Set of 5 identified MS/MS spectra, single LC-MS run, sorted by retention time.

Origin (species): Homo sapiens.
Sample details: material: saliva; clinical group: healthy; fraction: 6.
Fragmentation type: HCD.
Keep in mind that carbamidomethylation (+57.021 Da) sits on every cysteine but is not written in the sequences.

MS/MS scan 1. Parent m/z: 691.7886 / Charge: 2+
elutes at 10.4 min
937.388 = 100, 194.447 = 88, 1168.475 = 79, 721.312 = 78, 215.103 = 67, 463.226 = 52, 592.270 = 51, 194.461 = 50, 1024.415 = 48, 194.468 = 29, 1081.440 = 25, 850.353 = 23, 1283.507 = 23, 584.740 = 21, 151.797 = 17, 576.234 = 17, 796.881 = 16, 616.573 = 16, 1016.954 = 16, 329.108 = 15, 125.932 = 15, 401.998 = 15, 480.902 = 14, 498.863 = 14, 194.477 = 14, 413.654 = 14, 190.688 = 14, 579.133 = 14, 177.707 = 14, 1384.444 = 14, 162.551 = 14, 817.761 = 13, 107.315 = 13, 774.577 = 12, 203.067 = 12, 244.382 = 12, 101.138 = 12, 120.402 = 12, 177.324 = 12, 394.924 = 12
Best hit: VDSGSSEEQ[Deamidated]GGSSR, 0.99
PTMs: deamidation on Q9
Bond coverage: 9 of 13
Observed mass: 1381.563 Da
Order not fixed by the main ion series: G10-R14
Ions assigned:
ion	m/z
y5	463.23
y6	592.27
y7	721.31
y8	850.35
y9	937.39
y10	1024.42
y11	1081.44
y12	1168.48
y12++	584.74
y13	1283.51
b2	215.10
internal DS	203.07

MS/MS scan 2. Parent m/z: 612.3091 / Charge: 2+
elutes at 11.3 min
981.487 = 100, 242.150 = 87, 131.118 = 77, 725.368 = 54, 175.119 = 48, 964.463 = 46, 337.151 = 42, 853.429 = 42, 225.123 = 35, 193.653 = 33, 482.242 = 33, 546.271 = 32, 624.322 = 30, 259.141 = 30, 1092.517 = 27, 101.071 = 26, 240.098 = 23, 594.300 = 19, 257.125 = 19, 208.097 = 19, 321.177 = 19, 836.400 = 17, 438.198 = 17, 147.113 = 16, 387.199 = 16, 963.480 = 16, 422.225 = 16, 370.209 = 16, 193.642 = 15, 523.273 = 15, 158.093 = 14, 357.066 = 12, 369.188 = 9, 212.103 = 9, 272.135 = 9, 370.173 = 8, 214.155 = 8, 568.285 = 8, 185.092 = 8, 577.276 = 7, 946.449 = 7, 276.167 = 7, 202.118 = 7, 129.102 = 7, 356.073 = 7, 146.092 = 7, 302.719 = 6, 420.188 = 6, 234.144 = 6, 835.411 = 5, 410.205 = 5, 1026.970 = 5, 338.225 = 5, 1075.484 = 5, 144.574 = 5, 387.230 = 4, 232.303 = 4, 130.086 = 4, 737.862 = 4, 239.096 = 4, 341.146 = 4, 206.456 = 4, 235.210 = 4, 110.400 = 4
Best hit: LQQQTTTTSSK via the M+1 peak, 0.90
PTMs: none
Bond coverage: 9 of 10
Observed mass: 1222.604 Da (M+1 peak)
Order not fixed by the main ion series: L1-Q2
Ions assigned:
ion	m/z
y1	147.11
y2	234.14
y3	321.18
y4	422.23
y5	523.27
y6	624.32
y7	725.37
y8	853.43
y9	981.49
b2	242.15
b3	370.21
y1-H2O	129.10
y1-NH3	130.09
y8-H2O	835.41
y8-NH3	836.40
y9-H2O	963.48
y9-NH3	964.46
y9-H2O++	482.24
y10-NH3	1092.52
y10-H2O++	546.27
b2-NH3	225.12
a2	214.16
internal QQ	257.13
imm Q	101.07

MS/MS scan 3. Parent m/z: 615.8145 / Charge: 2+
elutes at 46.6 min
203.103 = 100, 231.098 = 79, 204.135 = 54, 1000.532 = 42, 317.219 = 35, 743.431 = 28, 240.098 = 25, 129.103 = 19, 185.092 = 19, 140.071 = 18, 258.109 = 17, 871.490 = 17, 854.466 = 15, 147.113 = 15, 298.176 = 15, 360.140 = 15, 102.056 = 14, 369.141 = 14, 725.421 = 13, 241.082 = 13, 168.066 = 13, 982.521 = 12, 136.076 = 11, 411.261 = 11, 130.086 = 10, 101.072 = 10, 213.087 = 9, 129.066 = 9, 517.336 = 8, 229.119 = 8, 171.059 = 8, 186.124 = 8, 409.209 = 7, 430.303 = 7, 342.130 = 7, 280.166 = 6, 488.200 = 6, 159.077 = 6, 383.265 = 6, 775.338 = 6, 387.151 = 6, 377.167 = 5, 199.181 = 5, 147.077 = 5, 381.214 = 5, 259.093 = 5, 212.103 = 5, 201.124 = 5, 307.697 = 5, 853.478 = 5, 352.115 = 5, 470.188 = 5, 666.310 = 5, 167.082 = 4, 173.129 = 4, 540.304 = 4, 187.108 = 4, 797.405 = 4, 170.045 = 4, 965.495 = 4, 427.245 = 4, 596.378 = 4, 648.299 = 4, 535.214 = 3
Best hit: TEEQEPSIIGK, 0.99
PTMs: none
Bond coverage: 9 of 10
Observed mass: 1229.614 Da
Order not fixed by the main ion series: T1-E2
Ions assigned:
ion	m/z
y1	147.11
y2	204.14
y3	317.22
y4	430.30
y5	517.34
y6++	307.70
y7	743.43
y8	871.49
y9	1000.53
b2	231.10
b3	360.14
b4	488.20
y1-H2O	129.10
y1-NH3	130.09
y2-H2O	186.12
y2-NH3	187.11
y6-H2O	596.38
y7-H2O	725.42
y8-H2O	853.48
y8-NH3	854.47
y8-H2O++	427.25
y9-H2O	982.52
b2-H2O	213.09
b3-H2O	342.13
b4-H2O	470.19
a2	203.10
internal PS-H2O	167.08
internal SI-CO	173.13
internal PS	185.09
internal SI	201.12
internal EQ-H2O	240.10
internal EE-H2O	241.08
internal EQ	258.11
internal EE	259.09
internal PSI-H2O	280.17
internal PSI	298.18
internal EEQ-H2O	369.14
internal EEQ	387.15
internal PSII	411.26
imm Q	101.07
imm E	102.06

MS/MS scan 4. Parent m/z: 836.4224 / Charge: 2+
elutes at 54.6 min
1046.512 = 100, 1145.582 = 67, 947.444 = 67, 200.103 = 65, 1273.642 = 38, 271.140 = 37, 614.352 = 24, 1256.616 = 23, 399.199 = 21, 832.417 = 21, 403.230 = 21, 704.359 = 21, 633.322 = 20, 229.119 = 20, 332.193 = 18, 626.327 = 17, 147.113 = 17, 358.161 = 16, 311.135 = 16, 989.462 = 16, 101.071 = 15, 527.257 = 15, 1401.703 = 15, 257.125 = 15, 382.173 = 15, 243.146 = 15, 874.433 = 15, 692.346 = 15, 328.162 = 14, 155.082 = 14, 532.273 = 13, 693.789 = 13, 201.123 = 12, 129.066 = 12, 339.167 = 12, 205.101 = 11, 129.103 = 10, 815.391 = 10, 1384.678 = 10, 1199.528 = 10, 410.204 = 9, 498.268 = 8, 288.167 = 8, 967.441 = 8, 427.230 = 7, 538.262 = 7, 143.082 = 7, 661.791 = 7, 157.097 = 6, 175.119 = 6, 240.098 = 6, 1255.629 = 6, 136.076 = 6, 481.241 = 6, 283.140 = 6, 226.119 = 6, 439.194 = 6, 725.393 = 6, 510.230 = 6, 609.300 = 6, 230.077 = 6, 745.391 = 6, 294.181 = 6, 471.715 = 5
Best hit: GAAAQQVVDQATEAGQK, 0.99
PTMs: none
Bond coverage: 14 of 16
Observed mass: 1670.830 Da
Order not fixed by the main ion series: G1-A2, G15-Q16
Ions assigned:
ion	m/z
y1	147.11
y3	332.19
y4	403.23
y5	532.27
y6	633.32
y7	704.36
y8	832.42
y9	947.44
y10	1046.51
y11	1145.58
y12	1273.64
y13	1401.70
b2	129.07
b3	200.10
b4	271.14
b5	399.20
b6	527.26
b7	626.33
b8	725.39
y1-H2O	129.10
y8-NH3	815.39
y12-H2O	1255.63
y12-NH3	1256.62
y13-NH3	1384.68
y13-H2O++	692.35
b5-NH3	382.17
b6-NH3	510.23
b7-NH3	609.30
a2	101.07
a4	243.15
internal AA	143.08
internal QQ	257.13
internal AQQ	328.16
internal AQQV	427.23

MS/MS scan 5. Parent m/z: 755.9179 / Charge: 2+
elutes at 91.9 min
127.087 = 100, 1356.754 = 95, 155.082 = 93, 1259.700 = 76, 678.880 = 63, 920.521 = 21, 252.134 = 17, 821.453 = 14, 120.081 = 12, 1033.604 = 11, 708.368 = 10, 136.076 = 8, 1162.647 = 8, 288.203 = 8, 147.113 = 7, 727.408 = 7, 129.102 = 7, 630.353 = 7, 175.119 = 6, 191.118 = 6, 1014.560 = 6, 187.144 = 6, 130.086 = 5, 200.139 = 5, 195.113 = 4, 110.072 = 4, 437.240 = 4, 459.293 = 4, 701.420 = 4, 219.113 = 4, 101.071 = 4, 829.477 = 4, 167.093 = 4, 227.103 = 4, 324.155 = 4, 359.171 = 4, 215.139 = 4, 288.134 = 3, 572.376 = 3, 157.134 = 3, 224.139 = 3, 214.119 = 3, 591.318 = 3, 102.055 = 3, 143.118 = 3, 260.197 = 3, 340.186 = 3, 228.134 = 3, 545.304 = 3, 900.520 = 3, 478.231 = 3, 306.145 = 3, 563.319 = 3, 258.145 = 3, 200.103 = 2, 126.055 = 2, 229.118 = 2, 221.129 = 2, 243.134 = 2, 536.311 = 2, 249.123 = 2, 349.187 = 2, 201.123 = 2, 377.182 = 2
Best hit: GPPPEIVIYQELR, 0.99
PTMs: none
Bond coverage: 11 of 12
Observed mass: 1509.821 Da
Order not fixed by the main ion series: Q10-E11
Ions assigned:
ion	m/z
y1	175.12
y2	288.20
y4	545.30
y5	708.37
y6	821.45
y7	920.52
y8	1033.60
y9	1162.65
y10	1259.70
y10++	630.35
y11	1356.75
y11++	678.88
y12++	727.41
b2	155.08
b3	252.13
b4	349.19
b5	478.23
b6	591.32
a2	127.09
a3	224.14
a6	563.32
internal PP	195.11
internal EI-CO	215.14
internal PE	227.10
internal EI	243.13
internal PPE-H2O	306.15
internal PPE	324.16
internal PEI	340.19
internal PPEI	437.24
internal PPEIV	536.31
imm Q	101.07
imm E	102.06
imm Y	136.08